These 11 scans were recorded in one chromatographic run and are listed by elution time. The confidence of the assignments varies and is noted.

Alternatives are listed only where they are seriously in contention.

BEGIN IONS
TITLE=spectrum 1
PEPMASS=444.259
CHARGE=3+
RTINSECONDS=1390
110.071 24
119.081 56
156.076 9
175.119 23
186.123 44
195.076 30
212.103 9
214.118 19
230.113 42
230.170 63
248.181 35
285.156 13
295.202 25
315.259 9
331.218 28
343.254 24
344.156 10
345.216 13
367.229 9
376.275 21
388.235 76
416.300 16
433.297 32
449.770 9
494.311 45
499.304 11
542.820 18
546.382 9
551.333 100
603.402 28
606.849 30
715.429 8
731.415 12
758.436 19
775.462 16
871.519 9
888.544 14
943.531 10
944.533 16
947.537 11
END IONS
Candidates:
1. (+229.16)-GTEVVRDAVR	probable, 90%
Peak identities: 175.119 y1+, 943.531 y8+, 388.235 b2+, 871.519 b6+, 230.170 whole tag

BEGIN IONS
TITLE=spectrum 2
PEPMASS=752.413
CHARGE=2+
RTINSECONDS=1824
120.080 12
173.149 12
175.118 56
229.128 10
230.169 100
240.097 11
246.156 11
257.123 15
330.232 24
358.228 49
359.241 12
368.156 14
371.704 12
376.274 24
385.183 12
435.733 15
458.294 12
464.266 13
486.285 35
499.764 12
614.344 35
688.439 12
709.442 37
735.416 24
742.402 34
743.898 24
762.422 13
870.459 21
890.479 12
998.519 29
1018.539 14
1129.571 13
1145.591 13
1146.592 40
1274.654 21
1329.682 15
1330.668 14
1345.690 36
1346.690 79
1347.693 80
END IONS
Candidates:
1. (+229.16)-QQQQQQFLAR	confident, 99%
Peak identities: 175.118 y1+, 246.156 y2+, 359.241 y3+, 762.422 y6+, 890.479 y7+, 1018.539 y8+, 1146.592 y9+, 358.228 b1+, 486.285 b2+, 614.344 b3+, 742.402 b4+, 870.459 b5+, 998.519 b6+, 1145.591 b7+, 229.128 y2-NH3+, 1129.571 y9-NH3+, 330.232 a1+, 458.294 a2+, 743.898 precursor-NH3++, 257.123 QQ internal, 385.183 QQQ internal, 120.080 immonium F, 230.169 whole tag

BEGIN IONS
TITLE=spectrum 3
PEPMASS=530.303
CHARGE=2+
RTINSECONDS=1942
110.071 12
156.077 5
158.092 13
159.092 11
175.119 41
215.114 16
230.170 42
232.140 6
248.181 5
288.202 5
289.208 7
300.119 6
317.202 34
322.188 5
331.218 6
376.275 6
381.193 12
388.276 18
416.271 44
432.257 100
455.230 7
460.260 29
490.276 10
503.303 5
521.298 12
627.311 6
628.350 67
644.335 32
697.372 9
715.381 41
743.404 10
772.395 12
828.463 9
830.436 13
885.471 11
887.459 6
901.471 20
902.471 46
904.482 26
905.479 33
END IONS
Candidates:
1. (+229.16)-SVPDSIGR	confident, 99%
Peak identities: 175.119 y1+, 232.140 y2+, 432.257 y4+, 644.335 y6+, 743.404 y7+, 317.202 b1+, 416.271 b2+, 628.350 b4+, 715.381 b5+, 828.463 b6+, 158.092 y1-NH3+, 215.114 y2-NH3+, 627.311 y6-NH3+, 697.372 b5-H2O+, 289.208 a1+, 388.276 a2+, 521.298 precursor-H2O++, 300.119 PDS internal, 230.170 whole tag

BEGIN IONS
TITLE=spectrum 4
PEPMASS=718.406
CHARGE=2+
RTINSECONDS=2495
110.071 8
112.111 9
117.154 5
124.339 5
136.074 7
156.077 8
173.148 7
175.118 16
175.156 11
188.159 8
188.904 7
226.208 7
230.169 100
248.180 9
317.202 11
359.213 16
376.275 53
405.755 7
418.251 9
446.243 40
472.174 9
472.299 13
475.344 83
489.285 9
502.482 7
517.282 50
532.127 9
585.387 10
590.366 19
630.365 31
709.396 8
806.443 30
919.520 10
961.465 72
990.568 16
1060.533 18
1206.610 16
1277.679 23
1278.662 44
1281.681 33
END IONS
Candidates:
1. (+229.16)-SEALSEDVK(+229.16)	confident, 99%
Peak identities: 376.275 y1+, 475.344 y2+, 590.366 y3+, 806.443 y5+, 919.520 y6+, 990.568 y7+, 317.202 b1+, 446.243 b2+, 517.282 b3+, 630.365 b4+, 961.465 b7+, 1060.533 b8+, 418.251 a2+, 489.285 a3+, 709.396 precursor-H2O++, 230.169 whole tag

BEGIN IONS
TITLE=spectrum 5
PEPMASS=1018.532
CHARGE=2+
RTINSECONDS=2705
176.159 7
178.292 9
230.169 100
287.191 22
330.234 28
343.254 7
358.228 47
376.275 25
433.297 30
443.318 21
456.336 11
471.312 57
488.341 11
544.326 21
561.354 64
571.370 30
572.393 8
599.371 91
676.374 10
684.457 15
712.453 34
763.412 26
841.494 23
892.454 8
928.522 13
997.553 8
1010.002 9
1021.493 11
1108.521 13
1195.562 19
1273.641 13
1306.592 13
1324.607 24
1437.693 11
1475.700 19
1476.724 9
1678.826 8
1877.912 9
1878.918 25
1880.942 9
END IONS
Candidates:
1. (+229.16)-GALQIESSEESDQGK(+229.16)	confident, 99%
Peak identities: 376.275 y1+, 433.297 y2+, 561.354 y3+, 676.374 y4+, 763.412 y5+, 892.454 y6+, 1021.493 y7+, 1108.521 y8+, 1195.562 y9+, 1324.607 y10+, 1437.693 y11+, 1678.826 y13+, 287.191 b1+, 358.228 b2+, 471.312 b3+, 599.371 b4+, 712.453 b5+, 841.494 b6+, 928.522 b7+, 1273.641 b10+, 1475.700 b12+, 544.326 y3-NH3+, 1306.592 y10-H2O+, 997.553 b8-H2O+, 330.234 a2+, 443.318 a3+, 571.370 a4+, 684.457 a5+, 230.169 whole tag

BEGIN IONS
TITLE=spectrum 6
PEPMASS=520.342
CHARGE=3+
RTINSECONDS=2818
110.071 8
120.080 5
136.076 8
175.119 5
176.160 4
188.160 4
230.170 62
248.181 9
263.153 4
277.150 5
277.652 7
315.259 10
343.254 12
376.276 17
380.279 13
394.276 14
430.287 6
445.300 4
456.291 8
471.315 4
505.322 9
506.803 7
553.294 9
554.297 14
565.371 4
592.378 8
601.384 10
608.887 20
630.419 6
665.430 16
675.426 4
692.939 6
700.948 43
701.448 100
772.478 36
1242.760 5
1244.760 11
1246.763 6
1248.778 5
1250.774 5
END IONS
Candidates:
1. (+229.16)-ISK(+229.16)PGLEK(+229.16)	confident, 99%
Peak identities: 376.276 y1+, 505.322 y2+, 675.426 y4+, 772.478 y5+, 565.371 y6++, 608.887 y7++, 343.254 b1+, 430.287 b2+, 394.276 b3++, 471.315 b5++, 592.378 b7++, 315.259 a1+, 230.170 whole tag

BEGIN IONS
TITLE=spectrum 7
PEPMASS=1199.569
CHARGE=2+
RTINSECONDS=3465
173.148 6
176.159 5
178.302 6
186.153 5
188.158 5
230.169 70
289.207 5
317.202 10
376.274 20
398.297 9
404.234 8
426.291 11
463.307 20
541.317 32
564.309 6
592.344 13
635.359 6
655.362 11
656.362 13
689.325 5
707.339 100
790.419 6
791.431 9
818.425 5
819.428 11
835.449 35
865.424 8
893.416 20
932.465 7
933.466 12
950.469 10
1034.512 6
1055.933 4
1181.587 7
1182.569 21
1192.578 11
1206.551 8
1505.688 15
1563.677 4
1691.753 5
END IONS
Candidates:
1. (+229.16)-SSTSDWPTDNQDGWESK(+229.16)	probable, 90%
Peak identities: 376.274 y1+, 463.307 y2+, 592.344 y3+, 835.449 y5+, 950.469 y6+, 1192.578 y8+, 1505.688 y11+, 317.202 b1+, 404.234 b2+, 707.339 b5+, 893.416 b6+, 1206.551 b9+, 1563.677 b12+, 818.425 y5-NH3+, 932.465 y6-H2O+, 689.325 b5-H2O+, 289.207 a1+, 865.424 a6+, 230.169 whole tag

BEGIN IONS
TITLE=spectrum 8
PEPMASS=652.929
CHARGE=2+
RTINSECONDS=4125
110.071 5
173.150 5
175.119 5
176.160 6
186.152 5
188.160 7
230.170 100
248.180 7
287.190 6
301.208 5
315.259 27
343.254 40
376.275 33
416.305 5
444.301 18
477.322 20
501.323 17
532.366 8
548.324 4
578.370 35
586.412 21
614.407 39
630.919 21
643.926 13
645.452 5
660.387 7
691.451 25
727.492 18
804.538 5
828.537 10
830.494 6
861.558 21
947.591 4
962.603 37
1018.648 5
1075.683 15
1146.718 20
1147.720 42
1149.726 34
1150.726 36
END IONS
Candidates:
1. (+229.16)-LTGLITTK(+229.16)	confident, 99%
Peak identities: 376.275 y1+, 477.322 y2+, 578.370 y3+, 691.451 y4+, 804.538 y5+, 861.558 y6+, 962.603 y7+, 343.254 b1+, 444.301 b2+, 501.323 b3+, 614.407 b4+, 727.492 b5+, 828.537 b6+, 315.259 a1+, 416.305 a2+, 586.412 a4+, 643.926 precursor-H2O++, 230.170 whole tag

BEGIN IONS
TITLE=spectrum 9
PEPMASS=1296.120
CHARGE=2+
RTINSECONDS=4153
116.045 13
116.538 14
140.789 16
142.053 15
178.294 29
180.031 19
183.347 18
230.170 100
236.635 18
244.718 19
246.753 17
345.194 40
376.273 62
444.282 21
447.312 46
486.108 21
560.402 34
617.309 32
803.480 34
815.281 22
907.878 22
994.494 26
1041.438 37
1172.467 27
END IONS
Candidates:
1. (+229.16)-DQGSYTC(+57.02)MASTELDQDLAK(+229.16)	probable, 90%
Peak identities: 376.273 y1+, 447.312 y2+, 560.402 y3+, 803.480 y5+, 345.194 b1+, 617.309 b4+, 1041.438 b7+, 230.170 whole tag

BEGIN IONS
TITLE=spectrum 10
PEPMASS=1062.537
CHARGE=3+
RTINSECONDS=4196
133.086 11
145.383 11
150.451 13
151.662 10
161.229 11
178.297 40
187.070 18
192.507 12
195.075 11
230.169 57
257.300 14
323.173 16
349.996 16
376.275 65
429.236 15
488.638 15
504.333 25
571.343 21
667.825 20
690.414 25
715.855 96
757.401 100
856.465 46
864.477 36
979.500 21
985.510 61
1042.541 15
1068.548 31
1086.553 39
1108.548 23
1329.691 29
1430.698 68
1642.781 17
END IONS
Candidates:
1. (+229.16)-VGANGEVETLEQGELPPQEDSSWQK(+229.16)	confident, 99%
Peak identities: 376.275 y1+, 504.333 y2+, 690.414 y3+, 864.477 y5+, 979.500 y6+, 1108.548 y7+, 1430.698 y10+, 715.855 y10++, 571.343 b4+, 757.401 b6+, 856.465 b7+, 985.510 b8+, 1086.553 b9+, 1642.781 b14+, 1068.548 b9-H2O+, 187.070 GE internal, 230.169 whole tag

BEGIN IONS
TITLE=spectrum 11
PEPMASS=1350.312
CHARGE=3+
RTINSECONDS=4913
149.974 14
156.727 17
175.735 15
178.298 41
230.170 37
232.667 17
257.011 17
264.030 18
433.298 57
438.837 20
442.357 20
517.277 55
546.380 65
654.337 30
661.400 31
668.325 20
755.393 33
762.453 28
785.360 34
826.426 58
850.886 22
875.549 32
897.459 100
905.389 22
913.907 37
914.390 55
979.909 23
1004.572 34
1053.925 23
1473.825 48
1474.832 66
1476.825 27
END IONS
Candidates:
1. (+229.16)-TADHTAAPTADGDDEEMM(+15.99)ATEVAPSSVVELTDLGK(+229.16)	possible, 45%
2. (+229.16)-TADHTAAPTADGDDEEM(+15.99)MATEVAPSSVVELTDLGK(+229.16)	possible, 40%
The site of the modification is ambiguous.
Peak identities for the leading candidate: 433.298 y2+, 546.380 y3+, 661.400 y4+, 762.453 y5+, 875.549 y6+, 1004.572 y7+, 1473.825 y12+, 517.277 b3+, 654.337 b4+, 755.393 b5+, 826.426 b6+, 897.459 b7+, 913.907 b16++, 230.170 whole tag, 1474.832 y12+ M+1

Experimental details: Species in the dataset: Homo sapiens and Mus musculus. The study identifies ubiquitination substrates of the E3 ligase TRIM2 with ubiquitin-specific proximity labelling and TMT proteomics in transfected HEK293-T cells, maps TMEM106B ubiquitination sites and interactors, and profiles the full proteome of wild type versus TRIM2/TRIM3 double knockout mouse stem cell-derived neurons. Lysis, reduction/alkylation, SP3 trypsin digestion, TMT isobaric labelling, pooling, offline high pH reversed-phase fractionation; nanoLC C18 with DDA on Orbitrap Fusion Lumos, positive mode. The sample: method: TMT isobaric labelling, high pH reversed-phase fractionation, nanoLC-MS/MS DDA; fraction: fraction 7. The digestion used trypsin. Peptide fragmentation: HCD.